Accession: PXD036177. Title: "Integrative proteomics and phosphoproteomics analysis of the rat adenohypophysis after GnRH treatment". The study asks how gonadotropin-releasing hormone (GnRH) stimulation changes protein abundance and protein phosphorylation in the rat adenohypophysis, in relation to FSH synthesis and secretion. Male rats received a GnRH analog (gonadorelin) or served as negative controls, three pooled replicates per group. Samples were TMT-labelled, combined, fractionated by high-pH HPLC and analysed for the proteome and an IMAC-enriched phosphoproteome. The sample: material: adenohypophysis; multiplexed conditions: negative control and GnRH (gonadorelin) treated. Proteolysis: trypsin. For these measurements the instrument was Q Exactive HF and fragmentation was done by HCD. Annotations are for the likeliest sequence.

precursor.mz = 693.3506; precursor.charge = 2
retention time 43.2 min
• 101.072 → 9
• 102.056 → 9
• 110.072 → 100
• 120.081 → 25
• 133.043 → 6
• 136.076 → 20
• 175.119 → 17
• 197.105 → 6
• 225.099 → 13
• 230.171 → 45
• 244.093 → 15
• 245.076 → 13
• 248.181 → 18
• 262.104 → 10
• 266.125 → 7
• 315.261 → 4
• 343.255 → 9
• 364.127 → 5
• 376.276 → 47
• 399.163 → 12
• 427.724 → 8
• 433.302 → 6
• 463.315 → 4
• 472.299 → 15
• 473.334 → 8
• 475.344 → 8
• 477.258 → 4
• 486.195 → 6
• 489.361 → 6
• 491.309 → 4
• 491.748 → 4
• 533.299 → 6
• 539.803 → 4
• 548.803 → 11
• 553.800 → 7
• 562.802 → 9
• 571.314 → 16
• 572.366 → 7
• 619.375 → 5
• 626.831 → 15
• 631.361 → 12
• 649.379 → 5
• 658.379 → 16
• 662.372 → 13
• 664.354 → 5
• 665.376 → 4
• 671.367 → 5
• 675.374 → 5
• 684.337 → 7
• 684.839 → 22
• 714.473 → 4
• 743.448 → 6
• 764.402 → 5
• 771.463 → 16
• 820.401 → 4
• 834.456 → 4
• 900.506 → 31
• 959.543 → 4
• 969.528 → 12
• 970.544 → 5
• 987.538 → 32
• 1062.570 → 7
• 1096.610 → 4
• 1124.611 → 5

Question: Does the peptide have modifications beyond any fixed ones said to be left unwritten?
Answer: Yes, a TMT 6/10/11-plex tag on the N-terminus.

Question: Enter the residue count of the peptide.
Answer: Its length is 9 residues.

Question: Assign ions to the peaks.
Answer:
mz,ion
101.072,imm Q
102.056,imm E
110.072,imm H
197.105,internal SH-CO
225.099,internal SH
230.171,intact tag
244.093,y2-H2O
245.076,y2-NH3
262.104,y2
266.125,internal HQ
315.261,a1
343.255,b1
399.163,y3
472.299,b2
486.195,y4
553.800,b7-H2O 2+
562.802,b7 2+
626.831,b8 2+
658.379,b3
684.839,p-NH3 2+
771.463,b4
900.506,b5
959.543,a6
969.528,b6-H2O
987.538,b6

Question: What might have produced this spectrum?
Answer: (+229.16)-IEWLESHQD [99%]

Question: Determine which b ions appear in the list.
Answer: b1, b2, b3, b4, b5, b6, b7 and b8.

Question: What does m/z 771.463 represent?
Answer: At m/z 771.463 the ion is b4, which denotes the first 4 residues (IEWL), charge 1+.

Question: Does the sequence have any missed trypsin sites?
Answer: No.

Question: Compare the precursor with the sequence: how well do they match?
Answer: The expected m/z is 693.3486, making the error +2.9 ppm.